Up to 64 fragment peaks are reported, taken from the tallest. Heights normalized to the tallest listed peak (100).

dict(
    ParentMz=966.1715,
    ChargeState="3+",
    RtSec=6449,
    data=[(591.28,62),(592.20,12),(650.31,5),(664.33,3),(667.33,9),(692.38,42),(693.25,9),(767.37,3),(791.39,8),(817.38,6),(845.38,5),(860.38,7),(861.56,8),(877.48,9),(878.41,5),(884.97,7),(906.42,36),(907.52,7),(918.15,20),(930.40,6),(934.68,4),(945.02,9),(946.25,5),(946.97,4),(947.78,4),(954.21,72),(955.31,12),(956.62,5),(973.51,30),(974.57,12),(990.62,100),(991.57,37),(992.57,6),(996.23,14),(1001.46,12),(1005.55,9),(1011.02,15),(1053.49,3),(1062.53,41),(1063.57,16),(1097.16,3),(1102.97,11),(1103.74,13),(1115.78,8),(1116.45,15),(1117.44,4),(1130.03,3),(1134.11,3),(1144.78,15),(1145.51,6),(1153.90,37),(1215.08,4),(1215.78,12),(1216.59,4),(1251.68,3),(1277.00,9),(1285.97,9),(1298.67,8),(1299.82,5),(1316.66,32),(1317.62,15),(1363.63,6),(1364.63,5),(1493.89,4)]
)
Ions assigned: 591.28 is y5, 692.38 is y6, 791.39 is y7, 906.42 is y8, 1005.55 is y9, 1062.53 is y10, 767.37 is y15^2, 954.21 is y18^2, 1011.02 is y19^2, 1115.78 is y21^2, 1285.97 is y24^2, 667.33 is b6, 877.48 is b8, 990.62 is b9, 1363.63 is b12, 861.56 is b16^2, 918.15 is b17^2, 996.23 is b19^2, 1053.49 is b20^2, 1102.97 is b21^2, 1153.90 is b22^2, 945.02 is y18-H2O^2, 1001.46 is y19-H2O^2, 650.31 is b6-NH3, 860.38 is b8-NH3, 973.51 is b9-NH3, 1144.78 is b22-H2O^2, 592.20 is y5+i, 693.25 is y6+i, 878.41 is b8+i, 907.52 is y8+i, 974.57 is b9-NH3+i, 991.57 is b9+i, 1063.57 is y10+i, 1364.63 is b12+i
Top hit: LNVPENPIIPYIEGDGIGVDVTPAM[Dioxidation]LK
Chance of being right: 35%
Observed mass: 2895.493 Da

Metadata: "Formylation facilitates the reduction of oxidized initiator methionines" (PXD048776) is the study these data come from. Material from Escherichia coli was analysed. Sample details: method: C18 nanoLC, Orbitrap Fusion Lumos, positive mode, DDA CID. Protease: trypsin. Spectra were acquired by CID fragmentation. MS2 resolution: low (0.5 m/z tolerance).